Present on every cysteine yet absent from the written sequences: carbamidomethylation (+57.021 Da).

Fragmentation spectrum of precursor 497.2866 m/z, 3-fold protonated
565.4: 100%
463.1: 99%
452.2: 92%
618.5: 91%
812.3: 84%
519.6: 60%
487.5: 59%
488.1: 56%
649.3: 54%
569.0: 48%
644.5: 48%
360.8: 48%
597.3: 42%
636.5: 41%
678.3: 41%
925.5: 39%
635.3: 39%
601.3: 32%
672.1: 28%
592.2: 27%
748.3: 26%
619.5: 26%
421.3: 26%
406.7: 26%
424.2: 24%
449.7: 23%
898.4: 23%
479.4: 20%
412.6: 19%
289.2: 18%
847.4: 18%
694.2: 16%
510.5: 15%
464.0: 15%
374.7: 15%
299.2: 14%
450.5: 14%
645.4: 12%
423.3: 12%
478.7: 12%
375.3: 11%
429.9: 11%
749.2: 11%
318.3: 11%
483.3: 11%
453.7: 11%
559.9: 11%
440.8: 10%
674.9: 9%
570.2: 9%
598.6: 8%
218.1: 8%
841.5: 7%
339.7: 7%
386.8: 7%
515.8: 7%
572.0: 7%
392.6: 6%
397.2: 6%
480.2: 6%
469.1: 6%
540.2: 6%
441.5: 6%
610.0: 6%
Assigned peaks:
ion	m/z
y2 +AK	218.1
y3 +A	289.2
y4 +Y	452.2
y5 +L	565.4
y6 +L	678.3
y6²⁺	339.7
y7 +Y	841.5
y7²⁺	421.3
y8 +G	898.4
y8²⁺	449.7
b4	479.4
b5 +L	592.2
b6 +G	649.3
b7 +Y	812.3
b7²⁺	406.7
b8 +L	925.5
b8²⁺	463.1
b9²⁺ +L	519.6
b10²⁺ +Y	601.3
b4 M+1	480.2
Likeliest peptide: HVEILGYLLYAAK, 99%
Modifications: none
Molecular formula: C72H112N16O18
Monoisotopic mass: 1488.8341 Da
Mass error: +2.6 ppm
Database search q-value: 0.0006
Measured neutral mass: 1488.838 Da
Order taken from the database: H1-I4, A12-K13

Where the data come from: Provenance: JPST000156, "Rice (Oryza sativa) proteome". This one is from Oryza sativa. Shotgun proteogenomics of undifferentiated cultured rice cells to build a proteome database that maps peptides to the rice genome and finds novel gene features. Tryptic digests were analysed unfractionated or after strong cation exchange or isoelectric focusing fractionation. Experimental condition: material: undifferentiated cultured cells; extract: tryptic digest; fraction: IEF fraction 4. The protein sample was treated with trypsin for digestion. Mass spectrometer: LTQ Orbitrap. Fragments were measured at unit resolution, so match them within 0.5 m/z.